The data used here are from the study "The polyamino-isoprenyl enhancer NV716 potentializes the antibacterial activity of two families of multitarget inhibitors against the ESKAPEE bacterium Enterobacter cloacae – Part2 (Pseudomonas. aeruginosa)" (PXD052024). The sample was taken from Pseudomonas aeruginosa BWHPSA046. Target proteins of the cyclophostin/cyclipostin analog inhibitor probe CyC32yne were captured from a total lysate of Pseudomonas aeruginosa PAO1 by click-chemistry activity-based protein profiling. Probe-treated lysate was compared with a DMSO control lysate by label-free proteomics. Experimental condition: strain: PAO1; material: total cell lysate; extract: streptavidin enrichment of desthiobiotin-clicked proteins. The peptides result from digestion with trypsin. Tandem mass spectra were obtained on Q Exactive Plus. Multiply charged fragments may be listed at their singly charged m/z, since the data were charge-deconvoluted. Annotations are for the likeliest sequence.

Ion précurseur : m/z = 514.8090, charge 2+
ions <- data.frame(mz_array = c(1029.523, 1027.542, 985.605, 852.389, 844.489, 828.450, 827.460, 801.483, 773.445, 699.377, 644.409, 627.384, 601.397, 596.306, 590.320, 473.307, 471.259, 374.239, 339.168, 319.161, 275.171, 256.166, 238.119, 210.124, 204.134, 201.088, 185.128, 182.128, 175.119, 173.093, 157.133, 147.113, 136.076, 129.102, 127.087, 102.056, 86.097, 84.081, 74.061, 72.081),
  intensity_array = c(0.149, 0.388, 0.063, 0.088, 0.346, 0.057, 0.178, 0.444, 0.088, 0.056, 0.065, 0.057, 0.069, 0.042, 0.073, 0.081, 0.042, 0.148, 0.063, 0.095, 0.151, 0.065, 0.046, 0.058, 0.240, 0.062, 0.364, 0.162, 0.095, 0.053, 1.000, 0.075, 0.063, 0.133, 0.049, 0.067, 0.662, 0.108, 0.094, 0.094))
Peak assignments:
157.133  a2+
86.097  Imm-L/I
185.128  b2+
844.489  y8+
204.134  y2+
827.460  y8-NH3+
275.171  y3+
374.239  y4+
129.102  y1-H2O+
84.081  Imm-K-NH3
72.081  Imm-V
773.445  y7+
473.307  y5+
147.113  y1+
102.056  Imm-E
256.166  b3+
644.409  y6+
201.088  int(AE)
627.384  y6-NH3+
173.093  int(AE-CO)
471.259  int(AEK(carb)V)
Peptide call: AIAEK(carb)VVAGK (probable, 90%)
Mods: carbamylation on K5
Molecular formula: C45H81N13O14
Theoretical neutral mass: 1027.6026 Da
Explained intensity: 65%
Bonds covered: 8 of 9
Source protein: Large ribosomal subunit protein uL1 (rplA, Q9HWC6)
Precursor neutral mass: 1027.603 Da
Order not fixed by the main ion series: A1-I2